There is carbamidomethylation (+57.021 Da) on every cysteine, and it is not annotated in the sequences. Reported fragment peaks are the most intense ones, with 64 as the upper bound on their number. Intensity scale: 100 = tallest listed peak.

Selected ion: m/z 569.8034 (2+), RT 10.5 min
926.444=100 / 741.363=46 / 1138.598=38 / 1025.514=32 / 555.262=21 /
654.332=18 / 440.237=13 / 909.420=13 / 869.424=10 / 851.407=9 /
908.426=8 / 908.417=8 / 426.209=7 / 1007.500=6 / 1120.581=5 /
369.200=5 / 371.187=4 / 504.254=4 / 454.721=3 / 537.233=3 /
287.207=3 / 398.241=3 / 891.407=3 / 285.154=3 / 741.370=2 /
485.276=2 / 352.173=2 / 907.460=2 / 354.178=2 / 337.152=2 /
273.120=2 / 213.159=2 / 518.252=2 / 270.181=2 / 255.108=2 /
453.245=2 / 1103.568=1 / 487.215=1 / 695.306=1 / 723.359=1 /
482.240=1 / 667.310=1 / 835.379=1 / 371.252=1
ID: IVGQSVDAHGR
Match confidence: confident
Mods: none; Precursor error: +2.8 ppm; Cleavages seen: 9 of 10; Species: Brucella abortus; Stretches of unproven order: G10-R11
Assigned peaks: b_2 = 213.16; internal GQS-18 = 255.11; b_3 = 270.18; internal GQS = 273.12; internal VGQ = 285.15; y_3-17 = 352.17; y_3 = 369.20; y_7^2+ = 371.19; b_4 = 398.24; y_8-18^2+ = 426.21; y_4 = 440.24; y_9-18^2+ = 454.72; b_5 = 485.28; y_10-18^2+ = 504.25; y_5 = 555.26; y_6 = 654.33; y_7-18 = 723.36; y_7 = 741.36; y_8-18 = 851.41; y_8 = 869.42; b_9 = 907.46; y_9-18 = 908.43; y_9-17 = 909.42; y_9 = 926.44; y_10-18 = 1007.50; y_10 = 1025.51; p = 1138.60

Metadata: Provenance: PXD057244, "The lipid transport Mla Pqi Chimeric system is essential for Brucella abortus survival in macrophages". The analysed material came from Brucella abortus. Protease for the digest: trypsin. Tandem mass spectra were obtained on timsTOF Pro.